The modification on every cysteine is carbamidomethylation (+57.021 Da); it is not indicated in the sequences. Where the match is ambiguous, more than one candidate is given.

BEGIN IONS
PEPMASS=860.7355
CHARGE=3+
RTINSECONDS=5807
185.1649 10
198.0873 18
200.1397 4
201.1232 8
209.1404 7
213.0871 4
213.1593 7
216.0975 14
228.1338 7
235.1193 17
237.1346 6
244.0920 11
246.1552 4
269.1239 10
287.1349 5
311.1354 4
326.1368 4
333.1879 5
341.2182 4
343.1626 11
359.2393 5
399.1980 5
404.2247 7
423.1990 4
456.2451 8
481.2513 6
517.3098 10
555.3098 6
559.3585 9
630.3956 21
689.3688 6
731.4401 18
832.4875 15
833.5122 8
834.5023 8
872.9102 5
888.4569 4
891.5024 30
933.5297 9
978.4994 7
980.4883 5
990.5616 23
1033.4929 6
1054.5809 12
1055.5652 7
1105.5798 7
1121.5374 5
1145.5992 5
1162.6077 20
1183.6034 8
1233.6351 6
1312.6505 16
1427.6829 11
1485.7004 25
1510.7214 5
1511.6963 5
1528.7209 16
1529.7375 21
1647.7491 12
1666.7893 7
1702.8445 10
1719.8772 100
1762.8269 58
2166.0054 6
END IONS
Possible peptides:
1) AGSAQTSSQPHTDEEYGGFILAGTR, probability 99%
Mods: none | Calculated monoisotopic mass: 2579.1888 Da | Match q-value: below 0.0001 | Source protein: Fragile X related 2, frx2 (A0A3Q0KCP9) | Protein positions: 443-467 | Protein's organism: Schistosoma mansoni
Peak annotations:
mz,ion
333.1879,y3 +GTR
404.2247,y4 +A
517.3098,y5 +L
630.3956,y6 +I
891.5024,y9 +GGF
1183.6034,y11 +EY
1312.6505,y12 +E
1427.6829,y13 +D
1528.7209,y14 +T
1762.8269,y16 +PH
2166.0054,y20
216.0975,b3 +AGS
287.1349,b4 +A
1510.7214,y14-H2O
1511.6963,y14-NH3
872.9102,y16-H2O^2
198.0873,b3-H2O
269.1239,b4-H2O

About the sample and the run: The biological material was derived from Schistosoma mansoni. Conditions of this sample: material: male posterior third (back end); time: adult, 45 days after mouse infection; sex: male. Digestion of the proteins employed trypsin.